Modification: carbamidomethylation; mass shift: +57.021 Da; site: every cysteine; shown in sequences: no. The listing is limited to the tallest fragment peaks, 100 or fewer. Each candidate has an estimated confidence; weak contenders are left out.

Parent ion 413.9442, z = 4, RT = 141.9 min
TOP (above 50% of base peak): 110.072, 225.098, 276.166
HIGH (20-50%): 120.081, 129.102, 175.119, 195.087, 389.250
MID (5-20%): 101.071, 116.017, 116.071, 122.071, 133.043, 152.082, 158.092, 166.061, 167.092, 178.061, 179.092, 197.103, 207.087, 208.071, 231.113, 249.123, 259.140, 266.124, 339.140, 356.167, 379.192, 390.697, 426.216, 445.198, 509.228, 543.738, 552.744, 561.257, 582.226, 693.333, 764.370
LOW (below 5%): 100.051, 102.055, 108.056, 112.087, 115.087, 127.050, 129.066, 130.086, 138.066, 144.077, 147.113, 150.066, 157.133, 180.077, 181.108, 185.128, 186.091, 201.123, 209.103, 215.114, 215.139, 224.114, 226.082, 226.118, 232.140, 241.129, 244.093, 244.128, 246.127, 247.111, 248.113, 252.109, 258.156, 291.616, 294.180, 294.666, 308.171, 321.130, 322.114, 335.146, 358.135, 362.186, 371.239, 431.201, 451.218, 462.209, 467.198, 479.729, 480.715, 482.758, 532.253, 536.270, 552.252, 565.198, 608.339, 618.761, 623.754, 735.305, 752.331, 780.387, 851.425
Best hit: SHNQDLGHAGSCLTR
Est. probability: 99%
Modified residues: only the fixed ones
Calculated mass: 1651.7485 Da
Intensity explained: 64%
Ions assigned:
- imm Q, 101.07
- imm H, 110.07
- imm R-NH3, 112.09
- int(AG), 129.07
- imm C(cam), 133.04
- y1-NH3, 158.09
- int(GH-CO), 167.09
- y1, 175.12
- int(HA-CO), 181.11
- int(GH), 195.09
- a2, 197.10
- b2-H2O, 207.09
- int(HA), 209.10
- int(LT), 215.14
- int(HN-CO), 224.11
- b2, 225.10
- int(QD), 244.09
- int(HN), 252.11
- y2-H2O, 258.16
- y2-NH3, 259.14
- int(GHA), 266.12
- y2, 276.17
- b5++, 291.62
- int(LGH), 308.17
- b3-H2O, 321.13
- b3-NH3, 322.11
- b3, 339.14
- int(NQD), 358.14
- y3-H2O, 371.24
- y3, 389.25
- b8++, 445.20
- y8++, 451.22
- b4, 467.20
- y9++, 479.73
- b9++, 480.72
- b10++, 509.23
- y4-NH3, 532.25
- y10++, 536.27
- b11-H2O++, 543.74
- b11++, 552.74
- b5-NH3, 565.20
- b5, 582.23
- b12-H2O++, 623.75
- y6, 693.33
- b7-NH3, 735.31
- b7, 752.33
- y7, 764.37

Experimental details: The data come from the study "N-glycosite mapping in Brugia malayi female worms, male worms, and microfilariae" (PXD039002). Taxonomy: Brugia malayi. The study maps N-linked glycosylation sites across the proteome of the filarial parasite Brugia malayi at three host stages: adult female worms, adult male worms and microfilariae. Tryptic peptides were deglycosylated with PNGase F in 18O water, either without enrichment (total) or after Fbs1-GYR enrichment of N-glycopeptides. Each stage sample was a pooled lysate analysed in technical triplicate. Sample conditions: material: whole worms; time: adult male; treatment: PNGase F deglycosylation in 18O water; extract: total tryptic peptides (no enrichment). For digestion, trypsin was used. Spectra from Q Exactive.